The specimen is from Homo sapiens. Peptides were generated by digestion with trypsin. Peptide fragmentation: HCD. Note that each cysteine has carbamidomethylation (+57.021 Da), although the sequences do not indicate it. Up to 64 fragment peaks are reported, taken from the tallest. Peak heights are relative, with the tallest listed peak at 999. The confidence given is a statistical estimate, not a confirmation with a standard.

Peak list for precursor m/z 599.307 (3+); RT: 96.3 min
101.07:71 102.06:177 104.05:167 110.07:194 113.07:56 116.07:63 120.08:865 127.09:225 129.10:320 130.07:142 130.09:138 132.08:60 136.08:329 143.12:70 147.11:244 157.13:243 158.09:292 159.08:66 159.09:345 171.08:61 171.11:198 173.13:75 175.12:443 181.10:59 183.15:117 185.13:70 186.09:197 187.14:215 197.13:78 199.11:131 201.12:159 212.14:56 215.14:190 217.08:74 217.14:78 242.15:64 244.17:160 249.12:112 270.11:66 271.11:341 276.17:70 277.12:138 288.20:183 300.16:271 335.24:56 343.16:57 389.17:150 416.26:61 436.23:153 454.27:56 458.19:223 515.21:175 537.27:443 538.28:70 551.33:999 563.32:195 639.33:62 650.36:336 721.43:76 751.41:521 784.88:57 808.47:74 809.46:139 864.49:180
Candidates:
  (carb)-NASEMIDKLTLTFNR - 85%
Mods: carbamylation on the N-terminus; Chemical formula: C76H126N22O26S; Intensity explained: 32%; Protein: ATP synthase F(1) complex subunit gamma, mitochondrial (ATP5F1C, P36542); Residues: 263-277; Neutral mass: 1794.899 Da; Residues the ladder does not order: N1-K8, F13-N14
Assignments:
| m/z | ion |
|---|---|
| 102.06 | Imm-E |
| 104.05 | Imm-M |
| 120.08 | Imm-F |
| 158.09 | y1-NH3 |
| 175.12 | y1 |
| 436.23 | y3 |
| 458.19 | b8-NH3++ |
| 537.27 | y4 |
| 650.36 | y5 |
| 751.41 | y6 |
| 864.49 | y7 |